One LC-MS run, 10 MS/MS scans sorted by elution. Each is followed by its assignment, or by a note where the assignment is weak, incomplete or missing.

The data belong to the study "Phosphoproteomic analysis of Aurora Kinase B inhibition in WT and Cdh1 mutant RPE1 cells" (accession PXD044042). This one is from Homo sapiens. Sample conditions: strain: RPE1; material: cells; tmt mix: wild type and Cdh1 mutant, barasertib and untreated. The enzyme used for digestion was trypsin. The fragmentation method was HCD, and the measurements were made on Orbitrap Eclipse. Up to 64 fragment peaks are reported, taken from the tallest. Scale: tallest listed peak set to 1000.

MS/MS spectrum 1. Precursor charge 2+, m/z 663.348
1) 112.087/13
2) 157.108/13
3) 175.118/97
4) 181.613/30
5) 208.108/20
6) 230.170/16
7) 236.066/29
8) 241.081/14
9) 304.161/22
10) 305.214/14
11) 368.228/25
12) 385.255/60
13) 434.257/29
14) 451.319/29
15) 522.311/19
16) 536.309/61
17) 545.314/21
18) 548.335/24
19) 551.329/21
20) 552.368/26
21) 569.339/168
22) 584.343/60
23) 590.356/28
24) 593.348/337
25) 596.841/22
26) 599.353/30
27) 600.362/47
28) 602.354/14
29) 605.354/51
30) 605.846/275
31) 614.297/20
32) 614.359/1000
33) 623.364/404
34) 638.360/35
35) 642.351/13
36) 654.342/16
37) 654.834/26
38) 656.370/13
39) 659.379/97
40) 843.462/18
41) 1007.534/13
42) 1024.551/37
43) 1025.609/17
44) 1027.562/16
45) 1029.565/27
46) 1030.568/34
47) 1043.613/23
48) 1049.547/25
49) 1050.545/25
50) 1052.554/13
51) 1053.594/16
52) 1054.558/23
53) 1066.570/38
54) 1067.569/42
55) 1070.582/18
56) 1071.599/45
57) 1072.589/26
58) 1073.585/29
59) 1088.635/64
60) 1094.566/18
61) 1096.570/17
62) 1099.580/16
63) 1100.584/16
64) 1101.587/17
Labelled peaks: 175.118 -> y1 +R, 385.255 -> y3 +PL, 569.339 -> y5 +PS, 434.257 -> b1 +[+304.2071]-E, 590.356 -> b2 +R, 157.108 -> y1-H2O, 368.228 -> y3-NH3, 551.329 -> y5-H2O, 638.360 -> y6-H3PO4, 659.379 -> b3-H3PO4, 843.462 -> b5-H3PO4, 1053.594 -> b7-H3PO4, 614.359 -> precursor-H3PO4++, 654.342 -> precursor-H2O++, 654.834 -> precursor-NH3++, 112.087 -> imm(R-NH3), 305.214 -> tag ion
Proposed sequence: [+304.2071]-ERS[+79.9663]PSPLR
Reliability: good
Could also be: nothing close

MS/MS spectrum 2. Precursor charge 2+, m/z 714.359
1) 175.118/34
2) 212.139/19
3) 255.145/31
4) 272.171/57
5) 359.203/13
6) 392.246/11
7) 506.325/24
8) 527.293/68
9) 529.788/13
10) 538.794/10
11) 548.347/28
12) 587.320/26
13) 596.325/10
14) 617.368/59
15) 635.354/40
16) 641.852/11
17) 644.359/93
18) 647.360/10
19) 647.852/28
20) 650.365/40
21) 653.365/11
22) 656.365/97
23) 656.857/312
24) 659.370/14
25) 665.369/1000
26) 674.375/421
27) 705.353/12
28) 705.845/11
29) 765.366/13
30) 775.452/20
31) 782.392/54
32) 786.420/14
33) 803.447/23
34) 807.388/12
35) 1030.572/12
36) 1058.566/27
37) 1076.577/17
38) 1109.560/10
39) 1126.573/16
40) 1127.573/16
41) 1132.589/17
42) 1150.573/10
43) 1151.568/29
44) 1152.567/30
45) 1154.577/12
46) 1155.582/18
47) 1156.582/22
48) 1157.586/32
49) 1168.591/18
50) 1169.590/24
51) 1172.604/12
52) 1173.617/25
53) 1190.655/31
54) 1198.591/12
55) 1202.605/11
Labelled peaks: 175.118 -> y1 +R, 272.171 -> y2 +P, 359.203 -> y3 +S, 527.293 -> y5 +PA, 392.246 -> b1 +[+304.2071]-S, 548.347 -> b2 +R, 255.145 -> y2-NH3, 782.392 -> y7-H3PO4, 617.368 -> b3-H3PO4, 803.447 -> b4-H3PO4, 1058.566 -> b7-H3PO4, 529.788 -> b7-H3PO4++, 665.369 -> precursor-H3PO4++, 705.353 -> precursor-H2O++, 705.845 -> precursor-NH3++
Proposed sequence: [+304.2071]-SRS[+79.9663]WPASPR
Reliability: firm
Could also be: nothing close

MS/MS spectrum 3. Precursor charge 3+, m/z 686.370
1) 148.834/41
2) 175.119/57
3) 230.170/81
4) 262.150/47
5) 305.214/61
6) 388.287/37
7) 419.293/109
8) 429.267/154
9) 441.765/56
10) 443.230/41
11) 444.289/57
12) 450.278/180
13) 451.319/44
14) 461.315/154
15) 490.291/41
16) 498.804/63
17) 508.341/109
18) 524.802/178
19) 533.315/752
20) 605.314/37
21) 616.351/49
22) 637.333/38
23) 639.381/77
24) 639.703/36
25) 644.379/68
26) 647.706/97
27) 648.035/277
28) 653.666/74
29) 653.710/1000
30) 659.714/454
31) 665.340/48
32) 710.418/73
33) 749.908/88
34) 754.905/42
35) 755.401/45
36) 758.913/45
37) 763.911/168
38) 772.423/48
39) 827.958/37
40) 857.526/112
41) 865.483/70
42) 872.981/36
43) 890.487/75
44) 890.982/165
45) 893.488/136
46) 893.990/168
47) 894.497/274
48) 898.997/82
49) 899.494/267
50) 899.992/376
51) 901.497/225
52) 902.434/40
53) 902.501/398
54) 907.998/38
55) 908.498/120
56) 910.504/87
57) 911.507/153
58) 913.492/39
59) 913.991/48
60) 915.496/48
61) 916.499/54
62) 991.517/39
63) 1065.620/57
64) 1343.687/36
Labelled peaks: 451.319 -> y1 +K[+304.2071], 508.341 -> y2 +G, 639.381 -> y3 +M, 710.418 -> y4 +A, 894.497 -> y6 +PS, 461.315 -> b1 +[+304.2071]-R, 450.278 -> b6++, 498.804 -> b7++ +P, 749.908 -> y13-H3PO4++, 441.765 -> b6-NH3++, 490.291 -> b7-NH3++, 1065.620 -> b8-H3PO4, 533.315 -> b8-H3PO4++, 665.340 -> b10-H2O++, 754.905 -> b13-H3PO4++, 653.710 -> precursor-H3PO4+++, 305.214 -> tag ion, 755.401 -> b13-H3PO4++ isotope
Proposed sequence: [+304.2071]-RPAGGRPS[+79.9663]PSAMGK[+304.2071]
Reliability: firm
Could also be: nothing close

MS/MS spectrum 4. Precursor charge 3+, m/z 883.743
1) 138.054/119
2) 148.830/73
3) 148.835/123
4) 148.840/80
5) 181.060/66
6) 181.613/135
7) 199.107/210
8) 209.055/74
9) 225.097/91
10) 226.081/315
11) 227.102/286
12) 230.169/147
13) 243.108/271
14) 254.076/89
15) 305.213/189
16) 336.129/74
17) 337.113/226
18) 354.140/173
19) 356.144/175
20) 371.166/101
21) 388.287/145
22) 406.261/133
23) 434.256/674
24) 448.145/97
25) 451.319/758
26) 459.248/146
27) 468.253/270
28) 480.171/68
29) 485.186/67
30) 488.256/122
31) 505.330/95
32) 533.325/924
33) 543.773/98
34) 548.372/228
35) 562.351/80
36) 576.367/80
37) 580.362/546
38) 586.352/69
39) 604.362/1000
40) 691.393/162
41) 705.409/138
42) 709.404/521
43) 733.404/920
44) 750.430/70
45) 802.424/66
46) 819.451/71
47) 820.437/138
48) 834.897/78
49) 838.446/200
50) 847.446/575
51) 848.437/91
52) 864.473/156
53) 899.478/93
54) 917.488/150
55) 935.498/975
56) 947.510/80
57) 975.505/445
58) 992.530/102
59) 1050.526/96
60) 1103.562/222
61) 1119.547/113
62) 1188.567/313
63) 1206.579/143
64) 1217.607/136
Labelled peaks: 451.319 -> y1 +K[+304.2071], 580.362 -> y2 +E, 709.404 -> y3 +E, 838.446 -> y4 +E, 935.498 -> y5 +P, 468.253 -> y5++, 1050.526 -> y6 +D, 434.256 -> b1 +[+304.2071]-E, 533.325 -> b2 +V, 604.362 -> b3 +A, 733.404 -> b4 +E, 847.446 -> b5 +N, 975.505 -> b6 +Q, 1103.562 -> b7 +Q, 1217.607 -> b8 +N, 562.351 -> y2-H2O, 691.393 -> y3-H2O, 820.437 -> y4-H2O, 917.488 -> y5-H2O, 459.248 -> y5-H2O++, 1119.547 -> y7-H3PO4, 1206.579 -> y8-H3PO4, 586.352 -> b3-H2O, 406.261 -> a1, 505.330 -> a2, 576.367 -> a3, 705.409 -> a4, 819.451 -> a5, 947.510 -> a6, 199.107 -> internal-PE-CO, 227.102 -> internal-PE, 243.108 -> internal-NQ, 356.144 -> internal-PEE, 371.166 -> internal-NQQ, 485.186 -> internal-PEEE, 305.213 -> tag ion
Proposed sequence: [+304.2071]-EVAENQQNQSS[+79.9663]DPEEEK[+304.2071]
Reliability: good
Could also be: [+304.2071]-EVAENQQNQS[+79.9663]SDPEEEK[+304.2071] - speculative
Positional isomers that this scan does not fully resolve.

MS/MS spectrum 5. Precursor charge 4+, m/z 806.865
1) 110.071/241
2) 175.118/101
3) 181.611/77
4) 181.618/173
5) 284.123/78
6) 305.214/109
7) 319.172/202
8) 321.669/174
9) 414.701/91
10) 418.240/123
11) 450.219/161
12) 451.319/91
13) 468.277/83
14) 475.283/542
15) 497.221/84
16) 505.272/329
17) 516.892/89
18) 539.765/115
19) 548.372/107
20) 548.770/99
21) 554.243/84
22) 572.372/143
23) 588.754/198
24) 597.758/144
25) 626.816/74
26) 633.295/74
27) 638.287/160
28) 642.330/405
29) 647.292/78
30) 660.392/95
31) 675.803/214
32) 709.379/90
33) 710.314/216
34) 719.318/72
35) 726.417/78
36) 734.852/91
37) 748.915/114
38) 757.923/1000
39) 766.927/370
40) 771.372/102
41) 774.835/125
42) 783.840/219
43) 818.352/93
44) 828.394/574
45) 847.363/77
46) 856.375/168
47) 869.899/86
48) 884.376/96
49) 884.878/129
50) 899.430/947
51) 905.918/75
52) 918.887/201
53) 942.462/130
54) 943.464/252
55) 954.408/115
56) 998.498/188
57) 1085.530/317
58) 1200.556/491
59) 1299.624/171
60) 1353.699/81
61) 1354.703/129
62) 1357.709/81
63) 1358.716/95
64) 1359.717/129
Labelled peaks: 175.118 -> y1 +R, 319.172 -> y3 +SG, 418.240 -> y4 +V, 505.272 -> y5 +S, 642.330 -> y6 +H, 321.669 -> y6++, 771.372 -> y7 +E, 828.394 -> y8 +G, 414.701 -> y8++, 899.430 -> y9 +A, 450.219 -> y9++, 998.498 -> y10 +V, 1085.530 -> y11 +S, 1200.556 -> y12 +D, 1299.624 -> y13 +V, 856.375 -> b5, 497.221 -> b6++ +H, 554.243 -> b8++ +GG, 597.758 -> b9++ +S, 647.292 -> b10++ +V, 675.803 -> b11++ +G, 719.318 -> b12++ +S, 783.840 -> b13++ +E, 884.376 -> b16++ +SGG, 475.283 -> b2-H3PO4, 548.770 -> b9-H3PO4++, 588.754 -> b9-H2O++, 638.287 -> b10-H2O++, 626.816 -> b11-H3PO4++, 710.314 -> b12-H2O++, 734.852 -> b13-H3PO4++, 774.835 -> b13-H2O++, 818.352 -> b14-H2O++, 918.887 -> b17-H2O++, 954.408 -> b18-H2O++, 284.123 -> internal-PAD, 110.071 -> imm(H), 305.214 -> tag ion, 884.878 -> b16++ isotope
Proposed sequence: [+304.2071]-TS[+79.9663]PADHGGSVGSESGGSAVDSVAGEHSVSGR
Reliability: fair
Could also be: [+304.2071]-T[+79.9663]SPADHGGSVGSESGGSAVDSVAGEHSVSGR - speculative
Positional isomers that this scan does not fully resolve.

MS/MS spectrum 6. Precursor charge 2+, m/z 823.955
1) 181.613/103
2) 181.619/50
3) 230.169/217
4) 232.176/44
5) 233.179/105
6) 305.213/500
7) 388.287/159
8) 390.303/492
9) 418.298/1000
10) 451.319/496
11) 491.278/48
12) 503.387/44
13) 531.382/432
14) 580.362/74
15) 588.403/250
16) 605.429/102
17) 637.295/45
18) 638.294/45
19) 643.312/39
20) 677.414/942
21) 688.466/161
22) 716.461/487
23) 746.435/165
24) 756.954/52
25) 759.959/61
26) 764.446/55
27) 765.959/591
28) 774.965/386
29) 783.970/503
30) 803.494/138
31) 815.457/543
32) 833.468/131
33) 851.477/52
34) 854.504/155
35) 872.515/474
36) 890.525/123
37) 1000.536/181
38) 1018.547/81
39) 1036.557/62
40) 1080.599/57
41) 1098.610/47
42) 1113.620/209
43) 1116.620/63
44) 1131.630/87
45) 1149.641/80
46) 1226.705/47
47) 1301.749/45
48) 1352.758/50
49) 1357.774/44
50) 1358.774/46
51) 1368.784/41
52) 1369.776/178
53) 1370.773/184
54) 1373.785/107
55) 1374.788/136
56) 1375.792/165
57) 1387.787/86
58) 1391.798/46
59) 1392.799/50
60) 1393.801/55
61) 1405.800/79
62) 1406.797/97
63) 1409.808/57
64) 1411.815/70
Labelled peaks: 451.319 -> y1 +K[+304.2071], 580.362 -> y2 +E, 677.414 -> y3 +P, 418.298 -> b1 +[+304.2071]-I, 531.382 -> b2 +L, 588.403 -> b3 +G, 716.461 -> b4 +Q, 803.494 -> b5 +S, 746.435 -> y4-H3PO4, 833.468 -> y5-H3PO4, 1018.547 -> y7-H3PO4, 1131.630 -> y8-H3PO4, 872.515 -> b6-H3PO4, 1098.610 -> b8-H3PO4, 390.303 -> a1, 503.387 -> a2, 688.466 -> a4, 774.965 -> precursor-H3PO4++, 305.213 -> tag ion
Proposed sequence: [+304.2071]-ILGQSS[+79.9663]PEK[+304.2071]
Reliability: firm
Could also be: nothing close

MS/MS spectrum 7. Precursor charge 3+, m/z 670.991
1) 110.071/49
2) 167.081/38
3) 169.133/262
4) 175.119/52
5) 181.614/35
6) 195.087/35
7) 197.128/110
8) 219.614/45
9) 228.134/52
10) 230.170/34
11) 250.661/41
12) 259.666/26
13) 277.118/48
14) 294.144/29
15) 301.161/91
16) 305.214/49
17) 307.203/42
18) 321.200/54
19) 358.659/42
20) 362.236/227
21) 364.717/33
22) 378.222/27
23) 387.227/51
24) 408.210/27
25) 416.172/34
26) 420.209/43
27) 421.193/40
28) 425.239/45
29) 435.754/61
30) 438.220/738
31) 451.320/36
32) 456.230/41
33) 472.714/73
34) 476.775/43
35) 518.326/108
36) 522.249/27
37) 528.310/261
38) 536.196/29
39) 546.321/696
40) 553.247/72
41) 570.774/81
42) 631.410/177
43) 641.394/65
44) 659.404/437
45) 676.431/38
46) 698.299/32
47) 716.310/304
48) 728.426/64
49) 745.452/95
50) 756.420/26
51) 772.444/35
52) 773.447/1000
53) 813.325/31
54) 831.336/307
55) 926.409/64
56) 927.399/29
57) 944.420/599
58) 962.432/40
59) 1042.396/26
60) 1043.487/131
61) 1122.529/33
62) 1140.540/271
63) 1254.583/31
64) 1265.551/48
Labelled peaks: 175.119 -> y1 +R, 536.196 -> y4 +HGS[+79.9663], 1042.396 -> y8, 362.236 -> b1 +[+304.2071]-G, 546.321 -> b3 +PS, 659.404 -> b4 +L, 773.447 -> b5 +N, 301.161 -> y3-H3PO4, 438.220 -> y4-H3PO4, 219.614 -> y4-H3PO4++, 553.247 -> y5-H3PO4, 716.310 -> y6-H3PO4, 358.659 -> y6-H3PO4++, 831.336 -> y7-H3PO4, 416.172 -> y7-H3PO4++, 944.420 -> y8-H3PO4, 472.714 -> y8-H3PO4++, 1043.487 -> y9-H3PO4, 522.249 -> y9-H3PO4++, 1140.540 -> y10-H3PO4, 570.774 -> y10-H3PO4++, 1254.583 -> y11-H3PO4, 528.310 -> b3-H2O, 641.394 -> b4-H2O, 756.420 -> b5-NH3, 518.326 -> a3, 631.410 -> a4, 745.452 -> a5, 169.133 -> internal-PV-CO, 195.087 -> internal-HG, 197.128 -> internal-PV, 228.134 -> internal-LN, 425.239 -> internal-PVLD, 110.071 -> imm(H), 305.214 -> tag ion
Proposed sequence: [+304.2071]-GPSLNPVLDYDHGS[+79.9663]R
Reliability: firm
Could also be: nothing close

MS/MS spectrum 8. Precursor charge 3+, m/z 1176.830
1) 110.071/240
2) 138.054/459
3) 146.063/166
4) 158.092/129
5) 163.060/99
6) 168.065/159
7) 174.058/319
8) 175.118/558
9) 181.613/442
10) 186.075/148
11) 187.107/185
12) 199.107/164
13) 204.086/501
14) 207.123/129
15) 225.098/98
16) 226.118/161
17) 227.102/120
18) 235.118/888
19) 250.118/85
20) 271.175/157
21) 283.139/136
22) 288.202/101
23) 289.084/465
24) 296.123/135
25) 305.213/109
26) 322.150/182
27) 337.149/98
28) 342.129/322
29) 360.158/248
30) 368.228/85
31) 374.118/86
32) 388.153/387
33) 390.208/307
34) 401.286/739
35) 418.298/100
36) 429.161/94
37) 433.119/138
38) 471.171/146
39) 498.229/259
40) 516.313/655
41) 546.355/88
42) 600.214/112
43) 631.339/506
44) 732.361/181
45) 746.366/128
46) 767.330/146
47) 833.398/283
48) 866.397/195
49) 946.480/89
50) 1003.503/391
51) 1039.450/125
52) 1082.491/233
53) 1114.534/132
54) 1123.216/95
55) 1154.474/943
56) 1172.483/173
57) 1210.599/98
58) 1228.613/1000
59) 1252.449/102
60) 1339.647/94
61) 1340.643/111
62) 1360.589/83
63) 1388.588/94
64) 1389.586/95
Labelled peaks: 175.118 -> y1 +R, 288.202 -> y2 +L, 401.286 -> y3 +I, 516.313 -> y4 +D, 631.339 -> y5 +D, 746.366 -> y6 +D, 833.398 -> y7 +S, 946.480 -> y8 +L, 1003.503 -> y9 +G, 1228.613 -> y11 +PQ, 174.058 -> b1 +[+42.0106]-M, 289.084 -> b2 +D, 388.153 -> b3 +V, 1252.449 -> b10, 158.092 -> y1-NH3, 271.175 -> y2-NH3, 1114.534 -> y10-NH3, 1210.599 -> y11-H2O, 1339.647 -> y12-NH3, 1039.450 -> b9-H3PO4, 1154.474 -> b10-H3PO4, 1388.588 -> b12-H3PO4, 146.063 -> a1, 360.158 -> a3, 199.107 -> internal-PE-CO, 207.123 -> internal-PH-CO, 225.098 -> internal-HS, 226.118 -> internal-QP, 227.102 -> internal-PE, 235.118 -> internal-PH, 283.139 -> internal-PQG, 322.150 -> internal-PHS, 342.129 -> internal-PED, 374.118 -> internal-EDE, 429.161 -> internal-SPED, 433.119 -> internal-SDDD, 471.171 -> internal-PEDE, 498.229 -> internal-PERD, 600.214 -> internal-PEDEE, 110.071 -> imm(H), 1340.643 -> y12-NH3 isotope, 1389.586 -> b12-H3PO4 isotope
Proposed sequence: [+42.0106]-MDVAES[+79.9663]PERDPHSPEDEEQPQGLSDDDILR
Reliability: good
Could also be: [+42.0106]-MDVAESPERDPHS[+79.9663]PEDEEQPQGLSDDDILR - speculative
Positional isomers that this scan does not fully resolve.

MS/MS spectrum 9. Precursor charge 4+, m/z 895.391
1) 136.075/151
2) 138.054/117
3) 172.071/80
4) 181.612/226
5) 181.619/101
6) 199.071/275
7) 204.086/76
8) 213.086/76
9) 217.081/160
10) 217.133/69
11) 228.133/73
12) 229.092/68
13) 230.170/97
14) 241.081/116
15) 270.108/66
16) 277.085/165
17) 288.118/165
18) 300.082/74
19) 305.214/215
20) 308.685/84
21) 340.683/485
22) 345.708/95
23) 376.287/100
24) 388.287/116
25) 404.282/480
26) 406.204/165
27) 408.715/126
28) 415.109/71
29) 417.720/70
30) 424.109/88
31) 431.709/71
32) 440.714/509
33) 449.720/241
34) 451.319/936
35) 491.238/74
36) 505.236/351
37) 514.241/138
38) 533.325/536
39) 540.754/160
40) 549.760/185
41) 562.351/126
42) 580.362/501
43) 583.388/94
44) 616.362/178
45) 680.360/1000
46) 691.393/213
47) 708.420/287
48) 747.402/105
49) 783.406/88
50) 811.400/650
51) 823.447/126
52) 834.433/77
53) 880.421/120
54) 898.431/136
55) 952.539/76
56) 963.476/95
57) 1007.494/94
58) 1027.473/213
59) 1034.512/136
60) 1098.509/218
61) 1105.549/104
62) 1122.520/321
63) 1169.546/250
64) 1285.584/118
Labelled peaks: 451.319 -> y1 +K[+304.2071], 580.362 -> y2 +E, 708.420 -> y3 +Q, 823.447 -> y4 +D, 404.282 -> b1 +[+304.2071]-V, 533.325 -> b2 +E, 680.360 -> b3 +M[+15.9949], 811.400 -> b4 +M, 898.431 -> b5 +S, 1027.473 -> b6 +E, 1098.509 -> b7 +A, 1169.546 -> b8 +A, 562.351 -> y2-H2O, 691.393 -> y3-NH3, 345.708 -> y3-H2O++, 1007.494 -> y6-H3PO4, 1122.520 -> y7-H3PO4, 1285.584 -> y8-H3PO4, 616.362 -> b3-CH4SO, 747.402 -> b4-CH4SO, 834.433 -> b5-CH4SO, 880.421 -> b5-H2O, 963.476 -> b6-CH4SO, 1034.512 -> b7-CH4SO, 1105.549 -> b8-CH4SO, 376.287 -> a1, 783.406 -> a4, 172.071 -> internal-NG, 199.071 -> internal-SE-H2O, 217.081 -> internal-SE, 228.133 -> internal-LN, 229.092 -> internal-NN, 270.108 -> internal-SEA-H2O, 277.085 -> internal-EM[+15.9949], 288.118 -> internal-SEA, 505.236 -> internal-LNNY, 136.075 -> imm(Y), 305.214 -> tag ion
Proposed sequence: [+304.2071]-VEM[+15.9949]MSEAALNGNGDDLNNYDS[+79.9663]DDQEK[+304.2071]
Reliability: firm
Could also be: nothing close

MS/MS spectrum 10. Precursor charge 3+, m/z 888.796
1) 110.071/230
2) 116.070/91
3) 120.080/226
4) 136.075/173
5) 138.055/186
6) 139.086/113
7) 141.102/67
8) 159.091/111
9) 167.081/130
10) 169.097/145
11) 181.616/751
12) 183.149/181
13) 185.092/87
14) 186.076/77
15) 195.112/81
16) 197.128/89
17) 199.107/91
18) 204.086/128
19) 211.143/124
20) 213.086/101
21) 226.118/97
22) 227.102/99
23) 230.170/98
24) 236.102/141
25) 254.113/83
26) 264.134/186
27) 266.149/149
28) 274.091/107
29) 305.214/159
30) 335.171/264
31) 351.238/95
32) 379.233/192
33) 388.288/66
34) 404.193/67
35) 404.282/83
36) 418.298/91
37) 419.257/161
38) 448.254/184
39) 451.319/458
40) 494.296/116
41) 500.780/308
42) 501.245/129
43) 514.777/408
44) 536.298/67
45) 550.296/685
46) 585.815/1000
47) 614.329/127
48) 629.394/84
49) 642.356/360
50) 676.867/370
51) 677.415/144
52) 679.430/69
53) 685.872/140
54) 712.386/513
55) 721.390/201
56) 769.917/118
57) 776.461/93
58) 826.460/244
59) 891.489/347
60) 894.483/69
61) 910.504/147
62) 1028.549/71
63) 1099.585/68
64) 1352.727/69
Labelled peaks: 116.070 -> y1 +P, 494.296 -> y5, 419.257 -> b1 +[+304.2071]-N, 629.394 -> b3 +PL, 776.461 -> b4 +F, 891.489 -> b5 +D, 1028.549 -> b6 +H, 514.777 -> b6++, 1099.585 -> b7 +A, 550.296 -> b7++, 585.815 -> b8++ +A, 642.356 -> b9++ +L, 685.872 -> b10++ +S, 721.390 -> b11++ +A, 769.917 -> b12++ +P, 826.460 -> b13++ +L, 910.504 -> b15++ +PA, 211.143 -> y2-H2O, 379.233 -> y4-H2O, 1352.727 -> b10-H2O, 676.867 -> b10-H2O++, 712.386 -> b11-H2O++, 141.102 -> internal-AP-CO, 167.081 -> internal-PS-H2O, 169.097 -> internal-AP, 185.092 -> internal-PS, 195.112 -> internal-PP, 266.149 -> internal-PAP, 110.071 -> imm(H), 120.080 -> imm(F), 305.214 -> tag ion
Proposed sequence: [+304.2071]-NPLFDHAALSAPLPAPSS[+79.9663]PPALP
Reliability: fair
Could also be: [+304.2071]-NPLFDHAALSAPLPAPS[+79.9663]SPPALP - speculative
Positional isomers that this scan does not fully resolve.